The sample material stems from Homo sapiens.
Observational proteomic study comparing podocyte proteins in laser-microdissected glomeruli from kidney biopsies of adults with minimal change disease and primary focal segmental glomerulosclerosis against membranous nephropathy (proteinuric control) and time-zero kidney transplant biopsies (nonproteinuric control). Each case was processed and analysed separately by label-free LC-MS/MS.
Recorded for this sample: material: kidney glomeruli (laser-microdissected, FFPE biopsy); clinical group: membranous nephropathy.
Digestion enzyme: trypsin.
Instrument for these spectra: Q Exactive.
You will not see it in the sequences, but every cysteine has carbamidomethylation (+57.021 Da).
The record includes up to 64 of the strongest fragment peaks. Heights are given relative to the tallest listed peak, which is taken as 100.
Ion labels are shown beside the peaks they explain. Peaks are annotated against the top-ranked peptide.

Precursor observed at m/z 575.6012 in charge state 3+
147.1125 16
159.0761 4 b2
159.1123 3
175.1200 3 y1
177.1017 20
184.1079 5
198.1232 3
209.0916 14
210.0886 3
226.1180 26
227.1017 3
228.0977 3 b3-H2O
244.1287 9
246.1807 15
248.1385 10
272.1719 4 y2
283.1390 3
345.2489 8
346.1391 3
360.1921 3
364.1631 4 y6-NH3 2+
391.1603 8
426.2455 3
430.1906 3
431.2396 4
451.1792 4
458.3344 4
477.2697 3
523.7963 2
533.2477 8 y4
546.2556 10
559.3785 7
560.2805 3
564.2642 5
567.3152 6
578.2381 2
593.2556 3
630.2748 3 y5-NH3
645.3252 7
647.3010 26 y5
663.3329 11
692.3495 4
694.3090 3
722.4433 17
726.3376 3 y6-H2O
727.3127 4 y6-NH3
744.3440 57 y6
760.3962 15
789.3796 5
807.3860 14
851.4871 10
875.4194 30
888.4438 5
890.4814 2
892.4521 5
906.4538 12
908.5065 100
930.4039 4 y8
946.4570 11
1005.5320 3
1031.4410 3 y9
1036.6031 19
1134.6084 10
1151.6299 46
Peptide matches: {"ASSVTTFTGEPNTCPR": "secure"}
Intensity explained: 19%; Cleavages seen: 8 of 15; Protein: Cysteine-rich protein 2 (CRIP2, P52943); Observed mass: 1723.782 Da; Order not shown by the fragments: A1-S2, S3-F7, G9-E10, T13-C14